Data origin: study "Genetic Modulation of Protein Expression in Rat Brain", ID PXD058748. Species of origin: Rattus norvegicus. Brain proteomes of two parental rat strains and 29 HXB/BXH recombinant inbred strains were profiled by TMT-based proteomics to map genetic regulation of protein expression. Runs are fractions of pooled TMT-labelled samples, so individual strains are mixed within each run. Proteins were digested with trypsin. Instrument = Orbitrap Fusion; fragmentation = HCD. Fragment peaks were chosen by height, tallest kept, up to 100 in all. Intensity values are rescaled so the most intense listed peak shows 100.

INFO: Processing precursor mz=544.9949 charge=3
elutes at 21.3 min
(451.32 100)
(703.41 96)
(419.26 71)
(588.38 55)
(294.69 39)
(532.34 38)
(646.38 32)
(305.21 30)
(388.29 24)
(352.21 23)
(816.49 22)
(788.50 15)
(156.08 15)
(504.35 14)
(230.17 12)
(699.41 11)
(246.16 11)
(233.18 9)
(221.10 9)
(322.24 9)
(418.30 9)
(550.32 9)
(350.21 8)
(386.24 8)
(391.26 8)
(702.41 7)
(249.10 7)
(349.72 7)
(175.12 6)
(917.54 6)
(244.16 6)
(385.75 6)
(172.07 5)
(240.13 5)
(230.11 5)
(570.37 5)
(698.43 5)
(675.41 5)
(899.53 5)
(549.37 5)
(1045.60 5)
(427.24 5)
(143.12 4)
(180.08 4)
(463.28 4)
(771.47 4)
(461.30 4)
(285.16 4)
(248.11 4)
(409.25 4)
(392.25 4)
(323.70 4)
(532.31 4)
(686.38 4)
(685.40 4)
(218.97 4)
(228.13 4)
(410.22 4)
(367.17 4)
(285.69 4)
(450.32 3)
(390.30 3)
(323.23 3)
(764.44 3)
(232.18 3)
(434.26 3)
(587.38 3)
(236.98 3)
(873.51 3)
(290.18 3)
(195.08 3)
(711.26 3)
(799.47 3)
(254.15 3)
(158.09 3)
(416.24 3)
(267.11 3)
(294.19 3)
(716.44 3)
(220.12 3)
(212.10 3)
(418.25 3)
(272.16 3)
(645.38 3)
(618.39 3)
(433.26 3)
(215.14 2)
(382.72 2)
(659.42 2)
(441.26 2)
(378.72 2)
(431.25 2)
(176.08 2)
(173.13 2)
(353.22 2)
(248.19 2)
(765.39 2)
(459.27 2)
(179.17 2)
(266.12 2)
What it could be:
  [TMTpro]-NINGITQHK[TMTpro] (99%)
Modifications: a TMTpro tag on the N-terminus and a TMTpro tag on K9 | Calculated monoisotopic mass: 1631.9604 Da | Explained intensity: 66% | Backbone bonds with an ion: 8 of 8 | Protein: Arsenite-resistance protein 2 (Srrt, A0A8I6AM26) | Protein's organism: Rattus norvegicus | Residues whose order the peaks leave open: none
Identified fragments: internal NG at 172.07, internal TQ-H2O at 212.10, internal IT at 215.14, internal IN at 228.13, internal TQ at 230.11, internal GIT-H2O at 254.15, internal QH at 266.12, internal GIT at 272.16, internal ING at 285.16, y2²⁺ at 294.69, cleaved tag at 305.21, y3-NH3²⁺ at 350.21, internal TQH at 367.17, a1 at 391.26, y4²⁺ at 409.25, b1 at 419.26, y1 at 451.32, a2 at 504.35, b2 at 532.34, y2-H2O at 570.37, y2 at 588.38, a3 at 618.39, b3 at 646.38, a4 at 675.41, b4-H2O at 685.40, b4-NH3 at 686.38, y3-H2O at 698.43, y3-NH3 at 699.41, b4 at 703.41, y3 at 716.44, a5 at 788.50, b5-NH3 at 799.47, b5 at 816.49, b6-H2O at 899.53, b6 at 917.54, b7 at 1045.60